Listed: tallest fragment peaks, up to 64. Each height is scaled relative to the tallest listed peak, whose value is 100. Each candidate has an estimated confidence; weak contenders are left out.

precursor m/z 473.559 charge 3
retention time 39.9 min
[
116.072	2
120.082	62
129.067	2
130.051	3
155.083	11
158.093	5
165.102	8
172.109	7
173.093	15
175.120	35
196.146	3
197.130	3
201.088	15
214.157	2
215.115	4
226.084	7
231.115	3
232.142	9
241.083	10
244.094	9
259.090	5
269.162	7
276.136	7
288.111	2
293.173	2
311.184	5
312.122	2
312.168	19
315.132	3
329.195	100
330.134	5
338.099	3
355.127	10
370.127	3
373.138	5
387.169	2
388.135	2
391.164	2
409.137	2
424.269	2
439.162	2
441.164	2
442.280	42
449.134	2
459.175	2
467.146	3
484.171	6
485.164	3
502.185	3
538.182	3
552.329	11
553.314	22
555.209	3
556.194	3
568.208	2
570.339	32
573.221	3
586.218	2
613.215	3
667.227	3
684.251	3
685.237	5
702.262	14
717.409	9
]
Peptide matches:
1. AEEENEFQIPGR, 99%
Matched intensity: 83%; Backbone bonds with an ion: 10 of 11; Source protein: Spartin (SPART, Q8N0X7); Protein positions: 342-353; Taxon: Homo sapiens; Observed mass: 1417.655 Da; Order not fixed by the main ion series: A1-E2
Peak annotations: 120.082 (immonium F) | 155.083 (internal-PG) | 158.093 (y1-NH3) | 165.102 (y3++) | 173.093 (a2) | 175.120 (y1) | 201.088 (b2) | 215.115 (y2-NH3) | 226.084 (internal-EN-H2O) | 232.142 (y2) | 244.094 (internal-EN) | 276.136 (internal-FQ) | 311.184 (y3-H2O) | 312.122 (b3-H2O) | 312.168 (y3-NH3) | 329.195 (y3) | 330.134 (b3) | 355.127 (internal-EEN-H2O) | 370.127 (internal-EEE-H2O) | 373.138 (internal-EEN) | 388.135 (internal-EEE) | 391.164 (internal-NEF) | 424.269 (y4-H2O) | 441.164 (b4-H2O) | 442.280 (y4) | 459.175 (b4) | 502.185 (internal-EEEN) | 553.314 (y5-NH3) | 555.209 (b5-H2O) | 556.194 (b5-NH3) | 570.339 (y5) | 573.221 (b5) | 684.251 (b6-H2O) | 685.237 (b6-NH3) | 702.262 (b6) | 717.409 (y6)

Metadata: Derived from Homo sapiens. Digestion protease: trypsin. Precursor fragmentation: HCD.